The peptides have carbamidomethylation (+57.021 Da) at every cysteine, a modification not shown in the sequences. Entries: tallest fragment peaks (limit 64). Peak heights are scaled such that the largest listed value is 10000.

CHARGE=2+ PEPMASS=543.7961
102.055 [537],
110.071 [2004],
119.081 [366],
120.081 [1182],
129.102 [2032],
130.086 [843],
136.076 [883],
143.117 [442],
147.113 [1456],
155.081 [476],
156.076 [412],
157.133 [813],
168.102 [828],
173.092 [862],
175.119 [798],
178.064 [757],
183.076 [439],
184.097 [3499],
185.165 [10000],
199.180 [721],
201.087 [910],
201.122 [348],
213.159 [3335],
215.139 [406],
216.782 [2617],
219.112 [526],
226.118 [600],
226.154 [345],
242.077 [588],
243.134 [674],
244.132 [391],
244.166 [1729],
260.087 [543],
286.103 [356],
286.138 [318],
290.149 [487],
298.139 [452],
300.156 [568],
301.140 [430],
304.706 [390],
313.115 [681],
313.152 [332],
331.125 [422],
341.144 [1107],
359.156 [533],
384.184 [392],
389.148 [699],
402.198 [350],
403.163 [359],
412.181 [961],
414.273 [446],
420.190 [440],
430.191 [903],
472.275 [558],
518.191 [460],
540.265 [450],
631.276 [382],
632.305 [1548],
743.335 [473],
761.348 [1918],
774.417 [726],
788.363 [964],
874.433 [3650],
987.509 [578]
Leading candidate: VIIECK[Succinyl]PK
Est. probability: 99%
Modifications: succinylation on K6; Calculated monoisotopic mass: 1085.5791 Da; Precursor error: -1.3 ppm; Bond coverage: 7 of 7; Source protein: Contactin-1 (Cntn1, P12960); Position in protein: 432-439
Ion assignments:
102.055	immonium E
129.102	y1-H2O
130.086	y1-NH3
147.113	y1
185.165	a2
213.159	b2
215.139	IE-CO internal
226.154	y2-H2O
243.134	IE internal
244.166	y2
389.148	CK[Succinyl] internal
403.163	IEC internal
472.275	y3
518.191	ECK[Succinyl] internal
631.276	IECK[Succinyl] internal
632.305	y4
743.335	y5-H2O
761.348	y5
874.433	y6
987.509	y7

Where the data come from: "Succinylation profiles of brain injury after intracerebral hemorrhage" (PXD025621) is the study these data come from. Sample origin: Mus musculus. Conditions of this sample: strain: C57BL/6; material: brain tissue; treatment: sham (saline injection); time: 3 days after surgery; extract: succinyllysine-enriched peptides. Enzymatic digestion was performed using trypsin. Instrument used: Q Exactive HF. Fragmentation used: HCD.